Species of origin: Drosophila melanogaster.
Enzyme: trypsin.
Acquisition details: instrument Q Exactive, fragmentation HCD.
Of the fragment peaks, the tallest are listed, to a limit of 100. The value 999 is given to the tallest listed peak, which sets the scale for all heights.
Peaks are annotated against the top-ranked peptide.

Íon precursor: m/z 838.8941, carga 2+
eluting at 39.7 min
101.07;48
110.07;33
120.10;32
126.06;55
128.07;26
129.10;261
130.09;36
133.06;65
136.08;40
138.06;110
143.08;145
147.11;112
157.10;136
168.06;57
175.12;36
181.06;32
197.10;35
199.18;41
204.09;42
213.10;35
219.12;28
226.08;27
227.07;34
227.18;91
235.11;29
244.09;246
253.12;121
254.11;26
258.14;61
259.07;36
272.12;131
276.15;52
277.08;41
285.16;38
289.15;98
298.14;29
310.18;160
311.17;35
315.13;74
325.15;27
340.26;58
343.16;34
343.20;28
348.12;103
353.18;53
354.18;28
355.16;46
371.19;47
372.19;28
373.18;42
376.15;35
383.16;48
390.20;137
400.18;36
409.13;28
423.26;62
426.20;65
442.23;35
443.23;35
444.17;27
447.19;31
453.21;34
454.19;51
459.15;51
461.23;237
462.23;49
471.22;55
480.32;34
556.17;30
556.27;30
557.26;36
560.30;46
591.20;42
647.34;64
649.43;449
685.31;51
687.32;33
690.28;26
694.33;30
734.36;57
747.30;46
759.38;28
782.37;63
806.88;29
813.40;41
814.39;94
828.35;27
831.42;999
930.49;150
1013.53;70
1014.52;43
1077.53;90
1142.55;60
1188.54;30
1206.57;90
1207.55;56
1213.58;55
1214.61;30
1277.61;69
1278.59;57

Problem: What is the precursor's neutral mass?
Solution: 1675.774 Da, i.e. (m/z − 1.00728) × 2.

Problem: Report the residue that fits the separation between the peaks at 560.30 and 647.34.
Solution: The peaks are 87.04 apart, matching serine (S) with residue mass 87.03.

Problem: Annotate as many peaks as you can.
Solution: 147.11 = y1 +K, 276.15 = y2 +E, 390.20 = y3 +N, 461.23 = y4 +A, 560.30 = y5 +V, 647.34 = y6 +S, 734.36 = y7 +S, 831.42 = y8 +P, 930.49 = y9 +V, 1077.53 = y10 +M[Oxidation], 1206.57 = y11 +E, 1277.61 = y12 +A, 157.10 = b2 +GV, 272.12 = b3 +D, 400.18 = b4 +Q, 471.22 = b5 +A, 747.30 = b7 +EM[Oxidation], 130.09 = y1-NH3, 258.14 = y2-H2O, 372.19 = y3-H2O, 443.23 = y4-H2O, 813.40 = y8-H2O, 814.39 = y8-NH3, 1013.53 = y10-CH4SO, 694.33 = y13-H2O²⁺, 254.11 = b3-H2O, 383.16 = b4-NH3, 453.21 = b5-H2O, 454.19 = b5-NH3, 828.35 = b8-H2O, 129.10 = a2, 244.09 = int. DQ, 259.07 = int. EM[Oxidation]-H2O, 277.08 = int. EM[Oxidation], 285.16 = int. VAN, 315.13 = int. DQA, 343.16 = int. VDQ, 348.12 = int. AEM[Oxidation], 371.19 = int. VPSS, 376.15 = int. EM[Oxidation]V, 442.23 = int. PSSVA, 101.07 = imm Q

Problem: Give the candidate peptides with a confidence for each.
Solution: GVDQAEM[Oxidation]VPSSVANEK
Chance of being right: 0.99

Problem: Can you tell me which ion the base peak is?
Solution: The annotation at m/z 831.42 is y8, which stands for the last 8 residues (PSSVANEK), charge 1+.